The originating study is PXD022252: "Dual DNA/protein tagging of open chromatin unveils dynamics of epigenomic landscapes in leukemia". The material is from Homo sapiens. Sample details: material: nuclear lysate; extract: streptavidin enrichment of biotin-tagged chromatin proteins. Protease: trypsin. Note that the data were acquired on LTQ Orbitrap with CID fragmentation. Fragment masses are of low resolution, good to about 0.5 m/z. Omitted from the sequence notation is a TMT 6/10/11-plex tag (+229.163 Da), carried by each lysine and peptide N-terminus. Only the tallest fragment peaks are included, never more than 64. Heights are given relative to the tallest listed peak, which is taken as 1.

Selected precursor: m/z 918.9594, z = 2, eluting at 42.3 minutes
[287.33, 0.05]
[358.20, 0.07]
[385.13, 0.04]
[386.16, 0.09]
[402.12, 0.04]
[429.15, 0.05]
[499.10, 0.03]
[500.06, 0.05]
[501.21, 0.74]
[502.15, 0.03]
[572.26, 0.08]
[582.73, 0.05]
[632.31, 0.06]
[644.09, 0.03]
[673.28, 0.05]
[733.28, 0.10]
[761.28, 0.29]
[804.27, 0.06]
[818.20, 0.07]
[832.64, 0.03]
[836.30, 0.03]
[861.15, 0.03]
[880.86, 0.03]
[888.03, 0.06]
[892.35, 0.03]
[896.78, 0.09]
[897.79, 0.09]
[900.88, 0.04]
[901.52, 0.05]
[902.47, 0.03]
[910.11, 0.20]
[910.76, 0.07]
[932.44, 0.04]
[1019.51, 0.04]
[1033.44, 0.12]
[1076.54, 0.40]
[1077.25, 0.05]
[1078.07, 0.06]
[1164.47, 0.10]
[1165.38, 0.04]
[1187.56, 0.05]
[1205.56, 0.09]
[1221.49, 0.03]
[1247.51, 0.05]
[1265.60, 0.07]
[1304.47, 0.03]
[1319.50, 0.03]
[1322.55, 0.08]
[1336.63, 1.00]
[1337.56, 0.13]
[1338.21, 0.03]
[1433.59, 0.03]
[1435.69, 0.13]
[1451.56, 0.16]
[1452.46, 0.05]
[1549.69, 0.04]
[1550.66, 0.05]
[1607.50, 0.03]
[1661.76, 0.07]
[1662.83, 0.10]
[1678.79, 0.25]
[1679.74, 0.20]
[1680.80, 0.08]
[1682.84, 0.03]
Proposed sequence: GVDMEGSQMTGINLR - 0.99
Modified residues: only the fixed ones | Elemental formula: C72[13C]4H130N21[15N]O26S2 | Calculated monoisotopic mass: 1835.9073 Da | Bonds covered: 14 of 14 | From protein: BTB/POZ domain-containing protein KCTD9 (KCTD9, Q7L273) | Order not fixed by the main ion series: none
Ions assigned:
[287.33, 0.05] <unknown>
[358.20, 0.07] <a2>
[385.13, 0.04] <y3-17>
[386.16, 0.09] <b2>
[402.12, 0.04] <y3>
[429.15, 0.05] <unknown>
[499.10, 0.03] <unknown>
[500.06, 0.05] <unknown>
[501.21, 0.74] <b3>
[502.15, 0.03] <b3 iso1>
[572.26, 0.08] <y5>
[582.73, 0.05] <unknown>
[632.31, 0.06] <b4>
[644.09, 0.03] <unknown>
[673.28, 0.05] <y6>
[733.28, 0.10] <a5>
[761.28, 0.29] <b5>
[804.27, 0.06] <y7>
[818.20, 0.07] <unknown>
[832.64, 0.03] <unknown>
[836.30, 0.03] <unknown>
[861.15, 0.03] <unknown>
[880.86, 0.03] <unknown>
[888.03, 0.06] <unknown>
[892.35, 0.03] <unknown>
[896.78, 0.09] <unknown>
[897.79, 0.09] <unknown>
[900.88, 0.04] <unknown>
[901.52, 0.05] <unknown>
[902.47, 0.03] <unknown>
[910.11, 0.20] <precursor-18^2>
[910.76, 0.07] <unknown>
[932.44, 0.04] <y8>
[1019.51, 0.04] <y9>
[1033.44, 0.12] <b8>
[1076.54, 0.40] <y10>
[1077.25, 0.05] <unknown>
[1078.07, 0.06] <unknown>
[1164.47, 0.10] <b9>
[1165.38, 0.04] <b9 iso1>
[1187.56, 0.05] <y11-18>
[1205.56, 0.09] <y11>
[1221.49, 0.03] <unknown>
[1247.51, 0.05] <b10-18>
[1265.60, 0.07] <b10>
[1304.47, 0.03] <b11-18>
[1319.50, 0.03] <y12-17>
[1322.55, 0.08] <b11>
[1336.63, 1.00] <y12>
[1337.56, 0.13] <y12 iso1>
[1338.21, 0.03] <unknown>
[1433.59, 0.03] <y13-18>
[1435.69, 0.13] <b12>
[1451.56, 0.16] <y13>
[1452.46, 0.05] <y13 iso1>
[1549.69, 0.04] <b13>
[1550.66, 0.05] <y14>
[1607.50, 0.03] <unknown>
[1661.76, 0.07] <unknown>
[1662.83, 0.10] <b14>
[1678.79, 0.25] <unknown>
[1679.74, 0.20] <unknown>
[1680.80, 0.08] <unknown>
[1682.84, 0.03] <unknown>